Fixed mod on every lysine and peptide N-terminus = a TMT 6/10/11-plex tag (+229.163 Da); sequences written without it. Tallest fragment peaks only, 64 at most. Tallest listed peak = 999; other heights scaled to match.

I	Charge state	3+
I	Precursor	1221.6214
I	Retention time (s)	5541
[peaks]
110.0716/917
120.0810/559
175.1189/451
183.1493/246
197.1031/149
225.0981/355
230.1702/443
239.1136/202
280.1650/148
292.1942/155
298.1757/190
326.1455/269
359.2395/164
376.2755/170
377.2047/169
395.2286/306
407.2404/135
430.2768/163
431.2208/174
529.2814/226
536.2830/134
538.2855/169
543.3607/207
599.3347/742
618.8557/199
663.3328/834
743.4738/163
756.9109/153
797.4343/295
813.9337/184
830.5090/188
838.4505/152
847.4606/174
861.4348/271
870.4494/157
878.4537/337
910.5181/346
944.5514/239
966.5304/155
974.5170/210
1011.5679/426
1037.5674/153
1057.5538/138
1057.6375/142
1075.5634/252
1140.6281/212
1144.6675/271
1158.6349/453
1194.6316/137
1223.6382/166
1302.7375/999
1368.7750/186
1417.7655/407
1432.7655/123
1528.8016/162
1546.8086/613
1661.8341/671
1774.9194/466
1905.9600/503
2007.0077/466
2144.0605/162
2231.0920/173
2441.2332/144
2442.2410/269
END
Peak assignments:
imm. H 110.0716
imm. F 120.0810
y1 175.1189
internal SH-CO 197.1031
internal SH 225.0981
intact tag 230.1702
internal HT 239.1136
internal PIS-H2O 280.1650
internal PIS 298.1757
internal SHT 326.1455
y3 359.2395
b1 377.2047
y8-NH3 2+ 407.2404
y4 430.2768
internal PISHT 536.2830
y5 543.3607
b4-CH4SO 599.3347
b4 663.3328
y7 743.4738
b6-CH4SO 797.4343
y8 830.5090
b6 861.4348
b14-H2O 2+ 870.4494
b7-CH4SO 910.5181
y9 944.5514
b7 974.5170
b8-CH4SO 1011.5679
b8-H2O 1057.5538
y10 1057.6375
b8 1075.5634
y11 1144.6675
b9-CH4SO 1158.6349
y13 1302.7375
b11-CH4SO 1368.7750
y14 1417.7655
b11 1432.7655
y15-H2O 1528.8016
y15 1546.8086
y16 1661.8341
y17 1774.9194
y18 1905.9600
y19 2007.0077
y20 2144.0605
y21 2231.0920
y23 2441.2332
y23 isotope 2442.2410
Peptide candidates:
1. M(+15.99)TGQPTITFPISHTMLDEDGTSLNSSILAALR, 0.99
Chemical formula: C155[13C]4H261N40[15N]O53S2; Monoisotopic mass: 3661.8534 Da; Share of listed intensity explained: 81%; Bond coverage: 24 of 31; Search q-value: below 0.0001; Protein: Phosphorylase b kinase regulatory subunit (PHKA1, A0A3Q2IC82); Species: Equus caballus; Precursor neutral mass: 3661.842 Da; Order not fixed by the main ion series: T2-Q4, P5-T6, P10-I11, G20-T21, S26-I27, A30-L31

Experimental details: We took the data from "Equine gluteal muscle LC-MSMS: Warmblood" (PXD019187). The sample was sourced from Equus caballus. Recorded for this sample: strain: Warmblood; material: gluteus medius muscle; mixed groups: myofibrillar myopathy and control horses in one TMT10 set; extract: RIPA buffer protein extract, tryptic peptides. The enzyme used for digestion was trypsin. Tandem mass spectra were obtained on Q Exactive HF.